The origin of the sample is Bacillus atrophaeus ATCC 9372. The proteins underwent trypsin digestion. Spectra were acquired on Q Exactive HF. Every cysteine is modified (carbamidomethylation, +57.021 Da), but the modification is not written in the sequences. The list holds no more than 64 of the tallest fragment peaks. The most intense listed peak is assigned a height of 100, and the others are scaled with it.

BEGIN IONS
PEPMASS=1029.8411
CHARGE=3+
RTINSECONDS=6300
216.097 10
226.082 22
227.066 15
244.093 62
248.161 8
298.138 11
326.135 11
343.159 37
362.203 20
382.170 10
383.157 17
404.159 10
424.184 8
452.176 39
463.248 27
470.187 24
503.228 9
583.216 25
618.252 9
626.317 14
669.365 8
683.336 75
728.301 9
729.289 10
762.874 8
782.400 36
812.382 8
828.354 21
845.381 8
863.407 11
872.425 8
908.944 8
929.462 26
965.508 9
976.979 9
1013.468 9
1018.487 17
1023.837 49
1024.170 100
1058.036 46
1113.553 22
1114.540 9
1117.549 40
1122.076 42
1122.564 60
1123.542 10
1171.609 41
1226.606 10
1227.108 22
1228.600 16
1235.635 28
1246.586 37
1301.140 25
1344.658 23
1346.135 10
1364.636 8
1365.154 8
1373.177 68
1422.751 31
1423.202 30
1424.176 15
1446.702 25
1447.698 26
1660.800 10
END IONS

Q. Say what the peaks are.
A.
a2	216.097
b2-H2O	226.082
b2-NH3	227.066
b2	244.093
y2	248.161
b3-NH3	326.135
b3	343.159
y3	362.203
b4-H2O	382.170
b4-NH3	383.157
int. GSMQ	404.159
y4	463.248
b5-NH3	470.187
b6	618.252
y5	626.317
y6	683.336
b7-H2O	728.301
b7-NH3	729.289
b15-H2O++	762.874
y7	782.400
b8-NH3	828.354
b8	845.381
b17-NH3++	863.407
y16++	908.944
y8	929.462
y17++	965.508
b19-H2O++	976.979
precursor-H2O+++	1023.837
precursor-NH3+++	1024.170
y20++	1058.036
y21-NH3++	1113.553
y10	1117.549
y21++	1122.076
y22++	1171.609
y23-H2O++	1226.606
y23-NH3++	1227.108
y11-H2O	1228.600
y23++	1235.635
y11	1246.586
y24++	1301.140
y25++	1344.658
y26++	1373.177
y13	1446.702
y13 13C	1447.698
y15	1660.800

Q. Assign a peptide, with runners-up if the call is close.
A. QDVGSMQVQGGALRDVTVESTFVGYTNTK
Estimated confidence: 0.99
Lower-ranked matches: none

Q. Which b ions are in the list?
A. b2, b3, b6 and b8.

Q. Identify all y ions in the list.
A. y2, y3, y4, y5, y6, y7, y8, y10, y11, y13, y15, y16, y17, y20, y21, y22, y23, y24, y25 and y26.

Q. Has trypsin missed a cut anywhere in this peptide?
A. 1 found, after R14.

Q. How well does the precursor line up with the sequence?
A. The calculated m/z is 1029.8399, so the error is +1.2 ppm.